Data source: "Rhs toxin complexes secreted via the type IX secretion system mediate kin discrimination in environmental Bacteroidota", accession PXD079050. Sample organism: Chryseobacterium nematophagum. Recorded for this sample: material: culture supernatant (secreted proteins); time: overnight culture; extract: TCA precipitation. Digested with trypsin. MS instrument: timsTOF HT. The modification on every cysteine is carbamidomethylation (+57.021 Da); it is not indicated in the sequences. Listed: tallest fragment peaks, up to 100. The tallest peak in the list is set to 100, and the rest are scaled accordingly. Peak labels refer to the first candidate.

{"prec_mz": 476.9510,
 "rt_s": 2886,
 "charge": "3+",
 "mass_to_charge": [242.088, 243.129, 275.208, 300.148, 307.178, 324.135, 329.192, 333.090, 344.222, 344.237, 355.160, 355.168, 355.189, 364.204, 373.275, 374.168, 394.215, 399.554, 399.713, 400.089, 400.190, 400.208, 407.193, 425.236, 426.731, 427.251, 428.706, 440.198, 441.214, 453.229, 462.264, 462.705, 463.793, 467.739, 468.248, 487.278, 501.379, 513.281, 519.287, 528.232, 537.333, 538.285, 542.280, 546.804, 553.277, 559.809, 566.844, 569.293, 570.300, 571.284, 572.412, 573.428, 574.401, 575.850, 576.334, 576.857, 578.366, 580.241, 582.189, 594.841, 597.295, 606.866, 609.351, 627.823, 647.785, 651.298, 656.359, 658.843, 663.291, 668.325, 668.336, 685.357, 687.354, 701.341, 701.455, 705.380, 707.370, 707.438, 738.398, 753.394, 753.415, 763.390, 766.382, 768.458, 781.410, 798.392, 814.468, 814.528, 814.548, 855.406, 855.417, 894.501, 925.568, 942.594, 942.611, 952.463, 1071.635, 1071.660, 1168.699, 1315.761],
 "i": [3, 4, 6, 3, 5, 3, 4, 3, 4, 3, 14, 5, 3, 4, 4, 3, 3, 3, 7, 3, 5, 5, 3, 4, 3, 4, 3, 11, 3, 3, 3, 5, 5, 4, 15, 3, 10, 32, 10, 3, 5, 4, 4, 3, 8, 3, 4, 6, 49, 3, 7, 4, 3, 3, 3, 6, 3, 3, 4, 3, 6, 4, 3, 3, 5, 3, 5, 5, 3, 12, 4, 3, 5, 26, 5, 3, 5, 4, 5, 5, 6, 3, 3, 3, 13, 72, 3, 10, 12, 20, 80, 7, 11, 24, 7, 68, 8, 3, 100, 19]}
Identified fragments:
y2 275.208
y4 501.379
y5 572.412
y6 701.455
y7 814.548
y8 942.594
y9 1071.635
y10 1168.699
y11 1315.761
y8-17 925.568
y10-18(2+) 575.850
y10-17(2+) 576.334
b5-18 597.295
int(PEQ) 355.160
int(FPE) 374.168
int(PEQL) 468.248
int(PEQLEA) 668.325
Ranking:
- IFPEQLEALIKK (high)
Intensity explained: 28%
Cleavages seen: 9 of 11
Observed mass: 1427.831 Da
Residues the ladder does not order: none